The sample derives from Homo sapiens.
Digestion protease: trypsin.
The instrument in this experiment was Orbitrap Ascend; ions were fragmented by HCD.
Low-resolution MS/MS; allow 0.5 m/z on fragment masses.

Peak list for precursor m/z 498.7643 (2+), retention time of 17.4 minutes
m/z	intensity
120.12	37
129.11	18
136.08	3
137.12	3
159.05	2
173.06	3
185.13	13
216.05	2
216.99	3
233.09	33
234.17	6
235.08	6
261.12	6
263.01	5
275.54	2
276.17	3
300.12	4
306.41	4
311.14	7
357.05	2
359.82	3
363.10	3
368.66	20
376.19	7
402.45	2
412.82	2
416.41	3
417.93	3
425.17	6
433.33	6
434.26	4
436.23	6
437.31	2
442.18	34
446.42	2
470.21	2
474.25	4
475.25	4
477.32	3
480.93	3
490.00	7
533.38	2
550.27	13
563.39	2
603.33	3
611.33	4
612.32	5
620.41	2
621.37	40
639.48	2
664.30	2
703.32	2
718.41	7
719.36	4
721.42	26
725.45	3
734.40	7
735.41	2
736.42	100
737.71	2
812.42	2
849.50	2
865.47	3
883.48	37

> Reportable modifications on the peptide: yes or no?
Yes, as follows: a heavy SILAC label on K6 and a heavy SILAC label on R8.

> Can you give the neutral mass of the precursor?
The expression (m/z − 1.00728) × 2 evaluates to 995.514 Da.

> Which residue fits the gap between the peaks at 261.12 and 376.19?
The peaks are 115.07 apart, matching aspartate (D) with residue mass 115.03.

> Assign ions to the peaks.
120.12 -> Imm-F | 185.13 -> y1 | 233.09 -> a2 | 261.12 -> b2 | 300.12 -> y2 | 311.14 -> y5^2 | 368.66 -> y6^2 | 376.19 -> b3 | 436.23 -> y3 | 437.31 -> y3 13C | 442.18 -> y7^2 | 550.27 -> y4 | 603.33 -> y5-18 | 621.37 -> y5 | 718.41 -> y6-18 | 736.42 -> y6 | 812.42 -> b7 | 865.47 -> y7-18 | 883.48 -> y7

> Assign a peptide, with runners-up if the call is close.
LFDANK(+8.01)DR(+10.01) (secure)

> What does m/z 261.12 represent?
The identity of the m/z 261.12 peak is b2: the first 2 residues (LF), charge 1+.

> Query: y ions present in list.
y1, y2, y3, y4, y5, y6 and y7.

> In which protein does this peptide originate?
Glucose-6-phosphate isomerase (GPI, P06744), residues 29 to 36.